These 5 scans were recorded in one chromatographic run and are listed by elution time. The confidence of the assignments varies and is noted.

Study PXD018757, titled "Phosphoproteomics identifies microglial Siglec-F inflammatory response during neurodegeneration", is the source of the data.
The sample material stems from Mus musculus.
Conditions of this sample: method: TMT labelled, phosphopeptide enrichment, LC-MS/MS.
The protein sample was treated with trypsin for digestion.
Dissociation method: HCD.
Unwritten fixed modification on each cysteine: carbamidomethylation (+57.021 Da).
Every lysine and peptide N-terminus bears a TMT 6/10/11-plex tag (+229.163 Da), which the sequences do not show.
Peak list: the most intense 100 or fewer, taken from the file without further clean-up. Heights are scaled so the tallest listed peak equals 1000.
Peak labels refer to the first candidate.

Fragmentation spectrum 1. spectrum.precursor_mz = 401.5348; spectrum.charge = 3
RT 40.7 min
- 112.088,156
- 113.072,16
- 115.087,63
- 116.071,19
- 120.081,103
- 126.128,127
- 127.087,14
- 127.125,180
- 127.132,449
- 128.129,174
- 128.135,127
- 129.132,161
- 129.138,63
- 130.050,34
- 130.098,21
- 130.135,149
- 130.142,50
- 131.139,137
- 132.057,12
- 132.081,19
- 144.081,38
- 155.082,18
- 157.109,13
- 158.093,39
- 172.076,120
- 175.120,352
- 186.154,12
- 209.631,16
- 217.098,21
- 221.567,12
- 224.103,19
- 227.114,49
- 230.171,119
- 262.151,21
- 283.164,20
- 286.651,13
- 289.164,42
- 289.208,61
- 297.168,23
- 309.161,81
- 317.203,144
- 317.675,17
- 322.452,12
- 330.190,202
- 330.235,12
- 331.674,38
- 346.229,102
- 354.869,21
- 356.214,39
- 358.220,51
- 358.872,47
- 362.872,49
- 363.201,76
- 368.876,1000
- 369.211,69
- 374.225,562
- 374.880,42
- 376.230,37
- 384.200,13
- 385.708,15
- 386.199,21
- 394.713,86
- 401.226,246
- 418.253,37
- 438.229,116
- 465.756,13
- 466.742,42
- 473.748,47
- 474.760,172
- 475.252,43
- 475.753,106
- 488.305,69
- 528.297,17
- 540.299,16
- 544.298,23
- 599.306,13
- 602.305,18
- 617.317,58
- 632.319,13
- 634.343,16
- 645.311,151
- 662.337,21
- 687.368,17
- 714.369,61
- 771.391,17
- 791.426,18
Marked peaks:
m/z 175.120: y1+ +R
m/z 418.253: y3+ +SR
m/z 209.631: y3++
m/z 283.164: y4++ +F
m/z 317.203: b1+ +S
m/z 374.225: b2+ +G
m/z 157.109: y1-H2O+
m/z 158.093: y1-NH3+
m/z 634.343: y5-H3PO4+
m/z 317.675: y5-H3PO4++
m/z 394.713: y7-H3PO4++
m/z 356.214: b2-H2O+
m/z 540.299: b4-H3PO4+
m/z 687.368: b5-H3PO4+
m/z 465.756: b7-H3PO4++
m/z 289.208: a1+
m/z 346.229: a2+
m/z 368.876: parent-H3PO4+++
m/z 127.087: GP-CO internal
m/z 155.082: GP internal
m/z 112.088: imm(R-NH3)
m/z 120.081: imm(F)
m/z 230.171: tag ion
m/z 126.128: tag reporter
m/z 127.125: tag reporter
m/z 127.132: tag reporter
m/z 128.129: tag reporter
m/z 128.135: tag reporter
m/z 129.132: tag reporter
m/z 129.138: tag reporter
m/z 130.135: tag reporter
m/z 130.142: tag reporter
m/z 131.139: tag reporter
m/z 369.211: parent-H3PO4+++ 13C
Match: SGPS[Phospho]FSRR, medium

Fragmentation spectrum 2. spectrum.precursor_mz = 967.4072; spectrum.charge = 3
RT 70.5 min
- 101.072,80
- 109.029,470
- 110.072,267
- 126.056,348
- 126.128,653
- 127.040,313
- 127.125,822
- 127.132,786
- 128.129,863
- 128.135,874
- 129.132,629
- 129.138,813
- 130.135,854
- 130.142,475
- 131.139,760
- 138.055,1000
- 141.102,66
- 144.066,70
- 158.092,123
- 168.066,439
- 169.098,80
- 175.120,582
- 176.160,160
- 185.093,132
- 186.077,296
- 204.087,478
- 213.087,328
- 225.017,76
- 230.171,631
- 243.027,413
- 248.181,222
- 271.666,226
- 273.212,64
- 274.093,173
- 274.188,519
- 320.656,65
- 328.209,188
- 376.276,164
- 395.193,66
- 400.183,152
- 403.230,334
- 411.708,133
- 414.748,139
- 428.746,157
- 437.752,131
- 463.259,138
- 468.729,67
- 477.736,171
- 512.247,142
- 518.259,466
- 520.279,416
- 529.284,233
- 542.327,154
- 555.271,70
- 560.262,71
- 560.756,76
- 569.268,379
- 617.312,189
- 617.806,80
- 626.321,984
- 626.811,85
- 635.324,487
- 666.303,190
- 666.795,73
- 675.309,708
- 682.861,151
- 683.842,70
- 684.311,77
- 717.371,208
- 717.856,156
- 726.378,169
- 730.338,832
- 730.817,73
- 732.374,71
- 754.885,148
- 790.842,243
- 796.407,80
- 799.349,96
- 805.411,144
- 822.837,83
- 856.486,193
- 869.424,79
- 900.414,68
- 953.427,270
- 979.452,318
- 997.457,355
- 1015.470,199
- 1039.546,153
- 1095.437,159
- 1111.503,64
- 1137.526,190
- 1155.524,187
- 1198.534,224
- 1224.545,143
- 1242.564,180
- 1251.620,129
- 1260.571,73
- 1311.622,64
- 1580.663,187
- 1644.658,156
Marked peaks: none
Match: no peptide assigned

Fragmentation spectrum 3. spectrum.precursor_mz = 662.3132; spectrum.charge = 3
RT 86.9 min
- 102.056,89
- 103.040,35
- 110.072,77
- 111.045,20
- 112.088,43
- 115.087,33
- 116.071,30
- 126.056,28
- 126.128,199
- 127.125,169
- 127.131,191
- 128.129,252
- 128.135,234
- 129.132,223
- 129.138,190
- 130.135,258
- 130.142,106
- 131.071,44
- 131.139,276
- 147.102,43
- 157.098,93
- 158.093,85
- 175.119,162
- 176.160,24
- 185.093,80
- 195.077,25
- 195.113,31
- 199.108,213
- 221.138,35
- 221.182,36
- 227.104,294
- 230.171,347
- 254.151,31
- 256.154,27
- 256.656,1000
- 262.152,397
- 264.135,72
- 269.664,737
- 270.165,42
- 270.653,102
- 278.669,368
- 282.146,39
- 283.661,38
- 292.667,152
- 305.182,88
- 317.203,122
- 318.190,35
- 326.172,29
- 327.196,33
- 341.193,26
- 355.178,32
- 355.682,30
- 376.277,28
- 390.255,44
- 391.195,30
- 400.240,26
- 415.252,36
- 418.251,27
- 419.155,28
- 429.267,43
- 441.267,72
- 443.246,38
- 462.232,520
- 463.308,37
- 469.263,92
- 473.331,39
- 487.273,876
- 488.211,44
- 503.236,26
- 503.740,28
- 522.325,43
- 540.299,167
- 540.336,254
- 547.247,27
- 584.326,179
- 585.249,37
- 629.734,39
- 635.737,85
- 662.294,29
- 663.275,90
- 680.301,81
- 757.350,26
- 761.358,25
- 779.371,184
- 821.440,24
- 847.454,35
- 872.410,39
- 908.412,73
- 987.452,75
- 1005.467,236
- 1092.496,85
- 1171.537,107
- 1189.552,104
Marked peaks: none
Match: unidentified

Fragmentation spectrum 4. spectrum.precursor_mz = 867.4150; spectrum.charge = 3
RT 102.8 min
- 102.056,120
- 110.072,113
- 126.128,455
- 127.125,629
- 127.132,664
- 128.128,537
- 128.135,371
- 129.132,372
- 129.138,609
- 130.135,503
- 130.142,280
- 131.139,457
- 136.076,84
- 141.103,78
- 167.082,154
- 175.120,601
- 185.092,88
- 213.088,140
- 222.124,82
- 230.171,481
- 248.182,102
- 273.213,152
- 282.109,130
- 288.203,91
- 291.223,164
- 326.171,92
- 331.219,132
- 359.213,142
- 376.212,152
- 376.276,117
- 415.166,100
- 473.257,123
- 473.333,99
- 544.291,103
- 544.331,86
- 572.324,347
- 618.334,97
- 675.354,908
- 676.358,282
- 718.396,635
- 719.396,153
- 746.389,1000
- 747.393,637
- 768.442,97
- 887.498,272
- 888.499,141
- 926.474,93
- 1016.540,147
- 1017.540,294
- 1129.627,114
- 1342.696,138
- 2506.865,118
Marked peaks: none
Match: no peptide assigned

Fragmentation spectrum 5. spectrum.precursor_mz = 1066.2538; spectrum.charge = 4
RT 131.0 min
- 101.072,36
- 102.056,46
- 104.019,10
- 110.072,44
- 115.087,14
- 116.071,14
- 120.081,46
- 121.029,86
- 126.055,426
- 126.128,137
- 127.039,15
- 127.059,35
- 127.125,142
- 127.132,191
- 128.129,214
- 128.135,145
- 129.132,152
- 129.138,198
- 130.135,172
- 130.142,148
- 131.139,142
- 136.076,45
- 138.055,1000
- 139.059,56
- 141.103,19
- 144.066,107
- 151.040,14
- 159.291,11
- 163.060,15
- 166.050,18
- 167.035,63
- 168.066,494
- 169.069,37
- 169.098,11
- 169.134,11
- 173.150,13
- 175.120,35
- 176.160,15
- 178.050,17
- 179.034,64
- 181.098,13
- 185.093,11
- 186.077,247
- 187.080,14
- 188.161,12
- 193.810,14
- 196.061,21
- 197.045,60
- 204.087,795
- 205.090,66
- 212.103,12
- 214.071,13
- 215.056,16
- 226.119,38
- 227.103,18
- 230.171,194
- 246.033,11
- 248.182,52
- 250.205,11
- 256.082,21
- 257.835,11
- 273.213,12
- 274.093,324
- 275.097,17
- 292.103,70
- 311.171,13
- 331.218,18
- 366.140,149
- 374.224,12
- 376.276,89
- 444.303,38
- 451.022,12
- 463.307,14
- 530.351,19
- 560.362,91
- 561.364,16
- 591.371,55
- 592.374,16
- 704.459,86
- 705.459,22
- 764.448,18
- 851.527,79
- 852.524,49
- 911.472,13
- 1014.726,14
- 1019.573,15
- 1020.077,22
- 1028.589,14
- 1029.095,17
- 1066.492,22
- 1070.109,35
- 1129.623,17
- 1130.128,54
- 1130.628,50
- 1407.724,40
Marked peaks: none
Match: unknown